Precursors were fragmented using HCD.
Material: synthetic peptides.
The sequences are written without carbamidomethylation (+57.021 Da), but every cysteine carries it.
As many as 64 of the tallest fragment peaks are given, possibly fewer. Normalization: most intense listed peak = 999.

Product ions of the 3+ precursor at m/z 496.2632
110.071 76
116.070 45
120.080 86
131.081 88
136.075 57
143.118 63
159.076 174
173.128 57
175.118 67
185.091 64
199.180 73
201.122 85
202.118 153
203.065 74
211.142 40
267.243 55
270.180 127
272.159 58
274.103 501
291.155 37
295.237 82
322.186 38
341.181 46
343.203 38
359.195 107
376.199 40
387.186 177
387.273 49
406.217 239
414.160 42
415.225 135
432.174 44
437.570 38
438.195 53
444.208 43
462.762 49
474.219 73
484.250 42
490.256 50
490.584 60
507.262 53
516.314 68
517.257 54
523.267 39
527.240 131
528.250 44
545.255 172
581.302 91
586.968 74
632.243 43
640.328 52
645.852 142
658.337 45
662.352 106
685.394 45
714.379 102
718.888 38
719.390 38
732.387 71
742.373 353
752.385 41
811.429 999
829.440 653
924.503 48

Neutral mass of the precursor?
Take the m/z, subtract 1.00728, multiply what remains by 3, and you get 1485.768 Da.

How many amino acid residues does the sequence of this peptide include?
It contains 14 residues.

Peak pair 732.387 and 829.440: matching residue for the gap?
The separation is 97.053, consistent with proline (P) at residue mass 97.053.

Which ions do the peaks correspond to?
175.118 is y1, 387.273 is y3, 516.314 is y4, 732.387 is y6, 829.440 is y7, 415.225 is y7 2+, 159.076 is b2, 272.159 is b3, 359.195 is b4, 474.219 is b5, 545.255 is b6, 658.337 is b7, 714.379 is y6-H2O, 811.429 is y7-H2O, 406.217 is y7-H2O 2+, 924.503 is y8-H2O, 462.762 is y8-H2O 2+, 341.181 is b4-H2O, 527.240 is b6-H2O, 640.328 is b7-H2O, 131.081 is a2, 517.257 is a6, 490.256 is parent-H2O 3+, 490.584 is parent-NH3 3+, 173.128 is internal IS-CO, 185.091 is internal PS, 201.122 is internal IS, 203.065 is internal SD, 211.142 is internal LP, 274.103 is internal SDA, 387.186 is internal ISDA

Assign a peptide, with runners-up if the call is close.
TGISDALPSEEVLR
Confidence: 99%

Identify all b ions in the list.
b2, b3, b4, b5, b6 and b7.

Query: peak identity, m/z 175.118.
The annotation at m/z 175.118 is y1, which stands for the last residue (R), charge 1+.